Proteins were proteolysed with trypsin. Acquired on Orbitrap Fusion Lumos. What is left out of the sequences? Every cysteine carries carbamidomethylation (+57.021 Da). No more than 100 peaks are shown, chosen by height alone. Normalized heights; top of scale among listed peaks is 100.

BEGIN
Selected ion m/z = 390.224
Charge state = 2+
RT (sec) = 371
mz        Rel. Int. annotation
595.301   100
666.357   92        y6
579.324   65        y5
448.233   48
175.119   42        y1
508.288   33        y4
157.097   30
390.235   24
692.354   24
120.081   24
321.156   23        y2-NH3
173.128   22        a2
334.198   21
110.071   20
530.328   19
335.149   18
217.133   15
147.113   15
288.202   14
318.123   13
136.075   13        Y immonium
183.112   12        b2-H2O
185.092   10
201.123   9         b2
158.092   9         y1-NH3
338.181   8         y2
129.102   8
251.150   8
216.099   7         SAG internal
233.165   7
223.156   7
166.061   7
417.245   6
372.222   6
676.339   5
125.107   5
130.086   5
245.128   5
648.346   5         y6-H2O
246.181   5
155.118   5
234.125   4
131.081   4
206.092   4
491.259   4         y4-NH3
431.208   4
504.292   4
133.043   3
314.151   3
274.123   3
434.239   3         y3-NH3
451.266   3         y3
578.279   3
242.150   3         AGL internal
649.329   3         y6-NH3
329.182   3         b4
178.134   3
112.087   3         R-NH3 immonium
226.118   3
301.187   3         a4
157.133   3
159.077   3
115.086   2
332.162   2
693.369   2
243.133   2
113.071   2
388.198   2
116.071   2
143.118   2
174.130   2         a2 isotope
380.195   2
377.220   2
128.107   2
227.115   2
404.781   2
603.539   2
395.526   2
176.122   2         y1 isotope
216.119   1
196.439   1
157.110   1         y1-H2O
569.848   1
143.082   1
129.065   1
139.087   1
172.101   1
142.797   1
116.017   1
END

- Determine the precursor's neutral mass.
  (m/z − 1.00728) × 2 = 778.433 Da.

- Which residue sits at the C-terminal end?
  That is arginine (R).

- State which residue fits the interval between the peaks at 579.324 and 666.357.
  Observed 87.033, residue mass 87.032, matched to serine (S).

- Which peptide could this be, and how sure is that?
  LSAGLYR (prob. 0.99)

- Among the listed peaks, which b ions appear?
  b2 and b4.

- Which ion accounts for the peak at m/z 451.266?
  Assignment for m/z 451.266: y3, i.e. the last 3 residues (LYR), charge 1+.